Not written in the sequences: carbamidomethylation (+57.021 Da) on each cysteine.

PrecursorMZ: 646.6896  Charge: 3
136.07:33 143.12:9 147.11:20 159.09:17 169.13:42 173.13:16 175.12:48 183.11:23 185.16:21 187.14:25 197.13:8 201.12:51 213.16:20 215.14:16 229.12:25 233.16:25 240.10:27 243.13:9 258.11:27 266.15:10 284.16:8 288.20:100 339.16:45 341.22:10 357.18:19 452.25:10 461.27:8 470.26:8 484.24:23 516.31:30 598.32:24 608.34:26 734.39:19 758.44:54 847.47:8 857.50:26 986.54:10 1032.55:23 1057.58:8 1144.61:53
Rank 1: EQVLQPVSAEVLELDIR [secure, 99%]
Calculated monoisotopic mass: 1937.0470 Da
Mass error: +0.0 ppm
Explained intensity: 72%
Cleavages seen: 12 of 16
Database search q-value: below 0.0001
Protein: Guanine nucleotide-binding protein-like 1 (Gnl1, P36916)
Measured neutral mass: 1937.047 Da
Peak annotations:
m/z 169.13: int. PV-CO
m/z 175.12: y1
m/z 185.16: int. VL-CO
m/z 197.13: int. PV
m/z 201.12: int. EV-CO
m/z 213.16: int. VL
m/z 215.14: int. LE-CO
m/z 229.12: int. EV
m/z 240.10: b2-H2O
m/z 243.13: int. LE
m/z 258.11: b2
m/z 266.15: int. PVS-H2O
m/z 284.16: int. PVS
m/z 288.20: y2
m/z 339.16: b3-H2O
m/z 341.22: int. QVL
m/z 357.18: b3
m/z 452.25: b4-H2O
m/z 470.26: b4
m/z 516.31: y4
m/z 598.32: b5
m/z 758.44: y6
m/z 857.50: y7
m/z 986.54: y8
m/z 1057.58: y9
m/z 1144.61: y10

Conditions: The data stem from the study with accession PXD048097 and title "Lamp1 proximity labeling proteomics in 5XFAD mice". Sample: Mus musculus. Conditions of this sample: treatment: proximity labeling with Lamp1 bait. enzyme=trypsin. Mass spectrometer: Q Exactive. Fragmentation method: HCD.